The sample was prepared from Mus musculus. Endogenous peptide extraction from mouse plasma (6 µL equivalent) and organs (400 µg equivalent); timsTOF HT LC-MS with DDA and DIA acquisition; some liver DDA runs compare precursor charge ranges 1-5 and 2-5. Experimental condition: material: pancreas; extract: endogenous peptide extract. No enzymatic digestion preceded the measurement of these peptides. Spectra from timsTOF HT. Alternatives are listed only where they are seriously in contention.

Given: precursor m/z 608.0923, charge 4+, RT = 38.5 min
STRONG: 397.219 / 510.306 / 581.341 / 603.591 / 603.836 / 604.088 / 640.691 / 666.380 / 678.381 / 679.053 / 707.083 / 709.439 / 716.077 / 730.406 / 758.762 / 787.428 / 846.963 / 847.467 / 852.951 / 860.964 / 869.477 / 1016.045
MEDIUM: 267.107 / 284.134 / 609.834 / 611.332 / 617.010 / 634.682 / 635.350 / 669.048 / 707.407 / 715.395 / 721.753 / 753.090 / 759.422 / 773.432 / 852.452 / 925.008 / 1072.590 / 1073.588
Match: AFGRLSTSIRELQNFKALLQH
Posterior probability: 99%
Also possible: none found
Modified residues: none; Elemental formula: C109H177N33O30; Calculated monoisotopic mass: 2428.3339 Da; Mass error: +2.5 ppm; Protein match: ERO1-like protein beta (Ero1b, Q8R2E9); Species: Mus musculus; Measured neutral mass: 2428.340 Da; Order not shown by the fragments: A1-E11
Interpreted peaks: y_2 (284.134) | y_3 (397.219) | y_4 (510.306) | y_5 (581.341) | y_6 (709.439) | b_11++ (609.834) | b_12++ (666.380) | b_13++ (730.406) | b_14++ (787.428) | b_15++ (860.964) | b_16++ (925.008) | b_16+++ (617.010) | b_17+++ (640.691) | b_18+++ (678.381) | b_19+++ (716.077) | b_20+++ (758.762) | y_2-NH3 (267.107) | b_7-H2O (715.395) | b_10-NH3 (1072.590) | b_15-NH3++ (852.452) | prec-H2O++++ (603.591) | prec-NH3++++ (603.836) | prec-NH3++++ M+1 (604.088) | b_15-NH3++ M+1 (852.951)